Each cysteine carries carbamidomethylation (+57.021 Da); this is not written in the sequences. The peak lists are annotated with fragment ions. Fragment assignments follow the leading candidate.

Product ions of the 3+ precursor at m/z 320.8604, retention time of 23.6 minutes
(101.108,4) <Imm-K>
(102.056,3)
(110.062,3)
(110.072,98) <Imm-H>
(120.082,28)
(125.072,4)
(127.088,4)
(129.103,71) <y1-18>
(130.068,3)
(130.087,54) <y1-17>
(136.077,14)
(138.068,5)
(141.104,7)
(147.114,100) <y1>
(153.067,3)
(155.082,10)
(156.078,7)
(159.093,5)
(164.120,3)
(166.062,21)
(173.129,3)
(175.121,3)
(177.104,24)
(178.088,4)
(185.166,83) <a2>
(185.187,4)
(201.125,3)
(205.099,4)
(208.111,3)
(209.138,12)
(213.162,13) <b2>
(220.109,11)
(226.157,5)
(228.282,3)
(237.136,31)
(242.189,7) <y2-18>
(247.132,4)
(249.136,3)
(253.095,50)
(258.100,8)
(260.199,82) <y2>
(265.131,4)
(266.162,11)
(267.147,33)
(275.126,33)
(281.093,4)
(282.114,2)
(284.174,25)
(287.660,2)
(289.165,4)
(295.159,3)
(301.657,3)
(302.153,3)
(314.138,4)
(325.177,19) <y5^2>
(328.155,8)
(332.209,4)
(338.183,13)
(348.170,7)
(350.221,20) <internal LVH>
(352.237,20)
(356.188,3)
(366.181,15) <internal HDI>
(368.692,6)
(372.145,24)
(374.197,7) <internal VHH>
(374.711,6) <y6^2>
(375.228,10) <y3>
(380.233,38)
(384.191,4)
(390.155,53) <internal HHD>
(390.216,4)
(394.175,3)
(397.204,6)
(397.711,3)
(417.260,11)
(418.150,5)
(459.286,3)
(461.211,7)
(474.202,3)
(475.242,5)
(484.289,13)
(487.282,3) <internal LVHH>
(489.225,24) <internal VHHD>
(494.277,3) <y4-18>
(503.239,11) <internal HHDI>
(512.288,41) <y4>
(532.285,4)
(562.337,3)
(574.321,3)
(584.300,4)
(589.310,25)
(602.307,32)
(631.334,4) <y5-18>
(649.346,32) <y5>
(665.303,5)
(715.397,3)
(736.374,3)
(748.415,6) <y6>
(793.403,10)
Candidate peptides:
* VLVHHDIK, probability 99%
PTMs: none; Formula: C44H73N13O11; Calculated monoisotopic mass: 959.5553 Da; Precursor error: +4.3 ppm; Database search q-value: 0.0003; Protein: Importin subunit alpha (101747136, A0A8R1WMV6); Residues: 365-372; Neutral mass: 959.559 Da; Residues the ladder does not order: V1-L2

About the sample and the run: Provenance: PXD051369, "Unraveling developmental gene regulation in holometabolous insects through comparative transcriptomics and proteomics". The origin of the sample is Bombyx mori. The sample: material: whole animal; time: egg, freshly laid (white); stage: egg. The proteins had been digested by trypsin. Instrument: Orbitrap Exploris 480; fragmentation: HCD.